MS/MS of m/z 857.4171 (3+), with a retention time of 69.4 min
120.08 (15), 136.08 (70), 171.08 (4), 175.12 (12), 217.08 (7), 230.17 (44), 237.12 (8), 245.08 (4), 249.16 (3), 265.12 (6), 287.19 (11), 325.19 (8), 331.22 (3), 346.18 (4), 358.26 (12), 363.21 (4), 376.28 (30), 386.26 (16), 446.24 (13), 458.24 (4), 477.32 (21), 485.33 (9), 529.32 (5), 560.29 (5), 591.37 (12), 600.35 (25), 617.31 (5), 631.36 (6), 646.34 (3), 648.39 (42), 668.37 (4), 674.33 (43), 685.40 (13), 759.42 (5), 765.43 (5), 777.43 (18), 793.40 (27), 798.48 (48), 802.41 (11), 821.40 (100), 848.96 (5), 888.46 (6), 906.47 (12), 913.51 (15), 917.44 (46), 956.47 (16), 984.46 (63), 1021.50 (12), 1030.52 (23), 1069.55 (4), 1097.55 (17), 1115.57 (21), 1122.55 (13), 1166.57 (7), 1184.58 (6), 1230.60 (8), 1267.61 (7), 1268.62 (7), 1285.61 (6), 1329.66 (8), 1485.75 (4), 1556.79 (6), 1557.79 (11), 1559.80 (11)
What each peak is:
376.28,y1 +K[+229.1629]
477.32,y2 +T
591.37,y3 +N
648.39,y4 +G
777.43,y5 +E
906.47,y6 +E
1021.50,y7 +D
1122.55,y8 +T
331.22,b1 +[+229.1629]-T
446.24,b2 +D
560.29,b3 +N
617.31,b4 +G
674.33,b5 +G
821.40,b6 +F
984.46,b7 +Y
1097.55,b8 +L
1184.58,b9 +S
1285.61,b10 +T
358.26,y1-H2O
631.36,y4-NH3
759.42,y5-H2O
888.46,y6-H2O
1166.57,b9-H2O
1267.61,b10-H2O
646.34,a5
793.40,a6
956.47,a7
1069.55,a8
217.08,int TD
237.12,int TY-CO
245.08,int DE
265.12,int TY
120.08,immonium F
136.08,immonium Y
230.17,whole tag
1268.62,b10-H2O isotope
Candidate peptides:
* [+229.1629]-TDNGGFYLSTYTDEEGNTK[+229.1629], probability 99%
Molecular formula: C106[13C]8H170N24[15N]2O41; Calculated monoisotopic mass: 2569.2226 Da; Precursor mass error: +2.7 ppm; Intensity explained: 66%; Bond coverage: 18 of 18; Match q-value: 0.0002; Protein match: Aminopeptidase (CG5839, Q8MRN5); Organism: Drosophila melanogaster; Observed mass: 2569.229 Da

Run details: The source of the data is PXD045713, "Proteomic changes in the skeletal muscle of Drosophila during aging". The sample originates from Drosophila melanogaster. The sample: run type: fraction series; strain: w1118; material: thorax (skeletal muscle), male; mixed conditions: age 1 week and 8 weeks; fraction: 9. The enzyme used for digestion was trypsin. The instrument in this experiment was Orbitrap Fusion; ions were fragmented by HCD.